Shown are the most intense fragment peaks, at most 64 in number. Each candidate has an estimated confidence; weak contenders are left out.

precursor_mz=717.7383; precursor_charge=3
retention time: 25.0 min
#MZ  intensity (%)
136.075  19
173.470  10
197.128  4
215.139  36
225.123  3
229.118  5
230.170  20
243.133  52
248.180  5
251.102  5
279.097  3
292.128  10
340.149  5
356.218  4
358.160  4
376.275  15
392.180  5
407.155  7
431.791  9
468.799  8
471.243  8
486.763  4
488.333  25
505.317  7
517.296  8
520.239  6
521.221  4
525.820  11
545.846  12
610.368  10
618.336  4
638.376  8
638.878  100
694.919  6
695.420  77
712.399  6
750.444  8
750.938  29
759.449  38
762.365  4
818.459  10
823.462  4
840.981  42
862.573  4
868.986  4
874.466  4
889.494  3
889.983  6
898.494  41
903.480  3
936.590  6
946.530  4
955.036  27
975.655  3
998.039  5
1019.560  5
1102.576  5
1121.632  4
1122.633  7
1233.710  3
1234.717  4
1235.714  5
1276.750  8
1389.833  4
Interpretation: LELDYQLGEDIK[TMT6plex]EK[TMT6plex]
Confidence: confident
Competing matches: none close
Mods: a TMT 6/10/11-plex tag on K12 and a TMT 6/10/11-plex tag on K14
Chemical formula: C91[13C]8H161N19[15N]2O31
Theoretical neutral mass: 2150.1876 Da
Mass error: +2.5 ppm
Share of listed intensity explained: 83%
Bonds covered: 13 of 13
Protein match: Putative nucleosome assembly protein (CTHT_0028090, G0S7G8)
Location: 327-340
Taxon: Chaetomium thermophilum
Residues the ladder does not order: none
Peaks accounted for: imm Y (136.075), a2 (215.139), b2-18 (225.123), int(LD) (229.118), tag ion (230.170), b2 (243.133), int(DY-28) (251.102), int(DY) (279.097), int(YQ) (292.128), int(ELD-18) (340.149), b3 (356.218), int(ELD) (358.160), y1 (376.275), int(LDY) (392.180), int(DYQ) (407.155), y3^2 (431.791), b4 (471.243), y4^2 (488.333), y2 (505.317), int(LDYQ) (520.239), int(ELDY) (521.221), y5^2 (545.846), y6^2 (610.368), y7^2 (638.878), y8^2 (695.420), y9-18^2 (750.444), y9-17^2 (750.938), y9^2 (759.449), b6 (762.365), y10^2 (840.981), y3 (862.573), y11-18^2 (889.494), y11-17^2 (889.983), y11^2 (898.494), y12-17^2 (946.530), y12^2 (955.036), y4 (975.655), y13^2 (1019.560), y7 (1276.750), y8 (1389.833)

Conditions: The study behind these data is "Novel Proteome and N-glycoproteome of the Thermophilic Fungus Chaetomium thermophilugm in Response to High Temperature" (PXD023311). The sample originates from Thermochaetoides thermophila. Recorded for this sample: strain: CGMCC 3.17990; material: mycelium; medium: CCM medium; time: 3 days growth; temperature: 30, 50 and 55 °C mixed in one TMT set; fraction: 6. The protein sample was treated with trypsin for digestion. Precursors were fragmented using HCD; instrument: Q Exactive Plus.